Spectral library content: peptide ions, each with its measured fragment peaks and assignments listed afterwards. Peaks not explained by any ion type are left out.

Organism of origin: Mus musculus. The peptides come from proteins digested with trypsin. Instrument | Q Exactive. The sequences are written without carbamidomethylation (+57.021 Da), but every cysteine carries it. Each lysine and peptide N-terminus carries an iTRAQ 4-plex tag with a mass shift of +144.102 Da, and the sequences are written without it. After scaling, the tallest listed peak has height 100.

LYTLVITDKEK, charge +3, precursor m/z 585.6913
(1120.683, 33) <y7+>
(1021.614, 71) <y6+>
(908.530, 84) <y5+>
(807.483, 27) <y4+>
(734.457, 27) <b5+>
(692.456, 61) <y3+>
(667.912, 20) <y9++>
(635.389, 39) <b4+>
(617.382, 47) <y8++>
(560.845, 31) <y7++>
(522.305, 40) <b3+>
(511.311, 40) <y6++>
(504.294, 56) <b3-H2O+>
(454.769, 29) <y5++>
(420.258, 31) <y2+>
(402.247, 20) <y2-H2O+>
(378.202, 32) <int. YTL>
(360.192, 50) <int. YTL-H2O>
(346.731, 98) <y3++>
(314.207, 19) <int. TLV>
(291.215, 79) <y1+>
(258.193, 47) <b1+>
(230.198, 28) <a1+>
(215.139, 31) <int. TL>
(187.144, 24) <int. TL-CO>
(145.108, 100) <intact tag>
(136.076, 34) <Imm-Y>
Certainty: 99%

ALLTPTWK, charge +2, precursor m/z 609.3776
(1002.613, 9) <y7+>
(889.528, 13) <y6+>
(776.443, 36) <y5+>
(675.395, 100) <y4+>
(657.385, 8) <y4-H2O+>
(578.343, 18) <y3+>
(525.352, 27) <b4-H2O+>
(477.294, 50) <y2+>
(442.315, 35) <b3+>
(414.320, 18) <a3+>
(329.230, 52) <b2+>
(301.236, 11) <a2+>
(291.215, 93) <y1+>
(216.146, 40) <b1+>
(188.151, 16) <a1+>
(159.092, 11) <Imm-W>
(145.108, 60) <intact tag>
Certainty: 99%

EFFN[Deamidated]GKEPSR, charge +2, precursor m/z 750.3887
(1226.627, 33) <y9+>
(1079.559, 24) <y8+>
(1012.536, 9) <b6+>
(932.493, 18) <y7+>
(817.465, 100) <y6+>
(800.438, 10) <y6-NH3+>
(683.316, 31) <b4+>
(574.291, 8) <int. N[Deamidated]GKE>
(568.288, 9) <b3+>
(488.242, 8) <y4+>
(459.268, 30) <int. GKE>
(421.219, 19) <b2+>
(409.235, 22) <y6++>
(402.246, 15) <int. KE>
(359.203, 60) <y3+>
(342.176, 8) <y3-NH3+>
(330.226, 12) <int. GK>
(274.152, 50) <b1+>
(246.156, 38) <a1+>
(175.119, 35) <y1+>
(145.108, 54) <intact tag>
Certainty: 99%